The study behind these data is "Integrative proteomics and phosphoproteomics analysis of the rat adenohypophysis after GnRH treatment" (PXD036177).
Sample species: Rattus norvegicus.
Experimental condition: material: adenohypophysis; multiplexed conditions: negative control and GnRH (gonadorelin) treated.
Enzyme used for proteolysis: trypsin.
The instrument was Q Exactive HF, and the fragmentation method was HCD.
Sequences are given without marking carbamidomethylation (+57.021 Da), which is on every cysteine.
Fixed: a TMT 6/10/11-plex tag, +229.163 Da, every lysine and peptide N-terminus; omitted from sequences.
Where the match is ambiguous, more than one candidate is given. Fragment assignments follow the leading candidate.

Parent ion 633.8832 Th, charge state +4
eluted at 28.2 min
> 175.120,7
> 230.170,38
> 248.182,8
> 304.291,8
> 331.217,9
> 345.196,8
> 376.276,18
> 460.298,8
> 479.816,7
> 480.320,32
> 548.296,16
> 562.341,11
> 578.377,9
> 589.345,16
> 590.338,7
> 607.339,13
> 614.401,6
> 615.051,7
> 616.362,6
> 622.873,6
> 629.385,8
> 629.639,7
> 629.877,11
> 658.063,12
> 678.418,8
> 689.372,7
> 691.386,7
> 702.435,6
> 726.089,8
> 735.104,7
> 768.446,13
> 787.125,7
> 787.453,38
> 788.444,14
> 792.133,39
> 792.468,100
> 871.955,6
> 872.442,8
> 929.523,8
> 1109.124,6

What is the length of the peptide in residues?
15 amino acid residues.

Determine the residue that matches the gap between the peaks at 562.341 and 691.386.
They sit 129.045 apart, and that matches glutamate (E) (residue mass 129.043).

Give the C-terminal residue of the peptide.
Lysine [K].

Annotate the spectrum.
ion	m/z
y1+ +K	376.276
y3+ +GE	562.341
y4+ +E	691.386
y6++ +KE	589.345
y10++	787.453
b1+ +T	331.217
b5++	480.320
b7++ +PV	578.377
b9++ +AE	678.418
precursor-H2O++++	629.385
intact tag	230.170
precursor-H2O++++ isotope	629.639

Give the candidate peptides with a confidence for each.
TSLAKPVAEKEEGEK
Confidence in the match: 99%

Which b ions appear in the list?
b1, b5, b7 and b9.

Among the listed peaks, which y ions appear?
y1, y3, y4, y6 and y10.